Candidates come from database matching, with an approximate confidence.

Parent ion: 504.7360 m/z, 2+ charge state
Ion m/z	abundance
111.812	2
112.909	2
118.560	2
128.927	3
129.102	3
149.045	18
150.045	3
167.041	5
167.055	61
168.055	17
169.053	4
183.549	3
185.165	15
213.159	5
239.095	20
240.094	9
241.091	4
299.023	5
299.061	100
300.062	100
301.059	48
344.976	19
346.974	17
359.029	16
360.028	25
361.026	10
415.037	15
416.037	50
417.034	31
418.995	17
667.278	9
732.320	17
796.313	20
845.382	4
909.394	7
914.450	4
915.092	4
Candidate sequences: {"VLEEM[Oxidation]ESR": "90%"}
Modifications: oxidation on M5; Chemical formula: C40H69N11O17S; Theoretical neutral mass: 1007.4594 Da; Mass error: -1.9 ppm; Intensity explained: 10%; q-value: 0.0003; Precursor neutral mass: 1007.457 Da; Order taken from the database: E4-R8
Fragment annotation: 796.313 is y6+; 732.320 is y6-CH4SO+; 185.165 is a2+; 667.278 is y5+; 909.394 is y7+; 213.159 is b2+

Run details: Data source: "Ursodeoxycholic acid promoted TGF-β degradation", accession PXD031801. The sample was prepared from Mus musculus. The study asks how ursodeoxycholic acid lowers TGF-β1 protein via the TGR5-cAMP-PKA axis. Immunoprecipitates from HEK293T cells overexpressing TGF-β1, with or without PKA catalytic subunit (PRKACA), were analysed by LC-MS/MS. The aim was to find interacting proteins and Ser/Thr phosphorylation sites of TGF-β1. The peptides result from digestion with trypsin. MS/MS on Orbitrap Fusion Lumos, fragmentation by HCD.